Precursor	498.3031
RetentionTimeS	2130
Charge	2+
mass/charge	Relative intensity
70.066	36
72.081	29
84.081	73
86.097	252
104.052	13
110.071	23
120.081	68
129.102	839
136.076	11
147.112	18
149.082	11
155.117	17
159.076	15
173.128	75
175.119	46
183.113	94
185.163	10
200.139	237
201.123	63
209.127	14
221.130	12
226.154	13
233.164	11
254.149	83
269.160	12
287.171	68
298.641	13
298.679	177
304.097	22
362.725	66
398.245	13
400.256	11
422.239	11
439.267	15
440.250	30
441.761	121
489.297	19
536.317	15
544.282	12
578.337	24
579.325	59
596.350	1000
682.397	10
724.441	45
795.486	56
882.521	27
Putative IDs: {"ISAKPPLNR": "firm, 99%"}
PTMs: none; Calculated monoisotopic mass: 994.5924 Da; Precursor error: -0.7 ppm; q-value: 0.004; Measured neutral mass: 994.592 Da; Specificity: one end was not made by the enzyme; Stretches of unproven order: P5-N8
Peak labels: 596.350 = y_5; 86.097 = L/I immonium; 200.139 = int AK; 298.679 = y_5++; 441.761 = y_8++; 183.113 = b_2-H2O; 254.149 = b_3-H2O; 173.128 = a_2; 84.081 = K-NH3 immonium; 287.171 = int SAK; 362.725 = y_6++; 201.123 = b_2; 579.325 = y_5-NH3; 795.486 = y_7; 175.119 = y_1; 724.441 = y_6; 70.066 = P immonium; 882.521 = y_8; 489.297 = precursor-H2O++; 159.076 = int SA; 226.154 = int KP; 398.245 = y_7++; 269.160 = int SAK-H2O; 400.256 = b_4; 422.239 = int PPLN

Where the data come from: The sample was taken from Maribacter sp. MAR_2009_72. Conditions of this sample: strain: MAR_2009_72 (DSM 29384); material: cells; medium: HaHa_100V with 0.3 g/L casamino acids; treatment: galactose; dose: 2 g/L; time: harvest at OD600 0.25. Proteins were proteolysed with trypsin. The peptide ions were fragmented by HCD; the mass spectrometer was Q Exactive HF.